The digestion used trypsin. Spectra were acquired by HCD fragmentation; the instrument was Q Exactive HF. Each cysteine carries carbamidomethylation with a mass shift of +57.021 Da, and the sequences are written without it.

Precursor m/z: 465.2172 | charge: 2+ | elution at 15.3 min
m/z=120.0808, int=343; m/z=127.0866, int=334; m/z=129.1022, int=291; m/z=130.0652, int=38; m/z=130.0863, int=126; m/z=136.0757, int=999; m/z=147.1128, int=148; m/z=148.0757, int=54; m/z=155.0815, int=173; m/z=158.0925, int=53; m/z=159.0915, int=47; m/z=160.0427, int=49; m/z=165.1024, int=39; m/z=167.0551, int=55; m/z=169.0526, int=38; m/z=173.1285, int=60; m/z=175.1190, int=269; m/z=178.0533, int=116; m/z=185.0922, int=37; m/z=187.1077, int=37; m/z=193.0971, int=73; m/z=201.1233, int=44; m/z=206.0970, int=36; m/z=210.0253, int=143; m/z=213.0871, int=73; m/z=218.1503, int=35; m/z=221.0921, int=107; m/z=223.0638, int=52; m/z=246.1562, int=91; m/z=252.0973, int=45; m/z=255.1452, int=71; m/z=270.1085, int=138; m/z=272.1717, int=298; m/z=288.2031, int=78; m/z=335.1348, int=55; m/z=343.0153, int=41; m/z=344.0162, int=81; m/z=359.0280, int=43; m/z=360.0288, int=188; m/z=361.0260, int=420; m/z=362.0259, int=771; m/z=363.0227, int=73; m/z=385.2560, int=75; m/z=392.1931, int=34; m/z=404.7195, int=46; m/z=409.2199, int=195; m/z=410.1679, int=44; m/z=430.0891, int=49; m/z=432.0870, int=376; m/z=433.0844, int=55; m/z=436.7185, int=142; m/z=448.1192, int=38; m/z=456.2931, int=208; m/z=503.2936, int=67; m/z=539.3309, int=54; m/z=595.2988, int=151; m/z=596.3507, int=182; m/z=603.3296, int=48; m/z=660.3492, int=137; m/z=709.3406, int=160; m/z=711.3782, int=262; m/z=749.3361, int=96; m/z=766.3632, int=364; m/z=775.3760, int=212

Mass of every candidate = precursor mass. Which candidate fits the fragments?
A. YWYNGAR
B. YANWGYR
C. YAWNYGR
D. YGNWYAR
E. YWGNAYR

D, namely YGNWYAR.

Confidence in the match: 99%
Matched peaks: {"immonium Y": 136.0757, "y1-NH3": 158.0925, "immonium W": 159.0915, "y1": 175.1190, "a2": 193.0971, "b2": 221.0921, "y2": 246.1562, "b3": 335.1348, "y3-NH3": 392.1931, "y3": 409.2199, "y4": 595.2988, "y5": 709.3406, "y6-NH3": 749.3361, "y6": 766.3632}